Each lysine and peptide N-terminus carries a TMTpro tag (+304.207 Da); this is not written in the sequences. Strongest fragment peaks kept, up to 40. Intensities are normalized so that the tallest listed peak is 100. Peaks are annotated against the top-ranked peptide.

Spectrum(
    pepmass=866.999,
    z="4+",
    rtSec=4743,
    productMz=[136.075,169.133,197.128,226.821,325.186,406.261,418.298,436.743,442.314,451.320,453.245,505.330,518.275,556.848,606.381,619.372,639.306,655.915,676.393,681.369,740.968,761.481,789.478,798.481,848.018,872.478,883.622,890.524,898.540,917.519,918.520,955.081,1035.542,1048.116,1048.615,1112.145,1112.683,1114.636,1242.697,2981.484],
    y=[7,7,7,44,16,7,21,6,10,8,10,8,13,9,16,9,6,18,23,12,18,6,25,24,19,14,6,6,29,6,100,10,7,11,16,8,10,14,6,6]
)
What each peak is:
mz,ion
451.320,y1 +K
883.622,y2 +K
442.314,y2++
1112.683,y4 +ND
556.848,y4++
606.381,y5++ +V
655.915,y6++ +V
740.968,y8++ +GI
798.481,y9++ +D
848.018,y10++ +V
898.540,y11++ +T
955.081,y12++ +I
1048.116,y14++ +GE
1112.145,y15++ +Q
406.261,b1 +T
505.330,b2 +V
619.372,b3 +N
676.393,b4 +G
789.478,b5 +L
918.520,b6 +E
1114.636,b8 +PV
1242.697,b9 +Q
761.481,a5
890.524,a6
169.133,internal-PV-CO
197.128,internal-PV
325.186,internal-PVQ
453.245,internal-PVQQ
639.306,internal-PVQQGE
1048.615,y14++ isotope
Top hit: TVNGLEPVQQGEITVDGIVVNDKK - 99%
Theoretical neutral mass: 3463.9708 Da | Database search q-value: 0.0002 | Residues the ladder does not order: P7-V8, G11-E12, G17-I18, N21-D22

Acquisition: The digestion used trypsin. These spectra were measured on Orbitrap Fusion Lumos.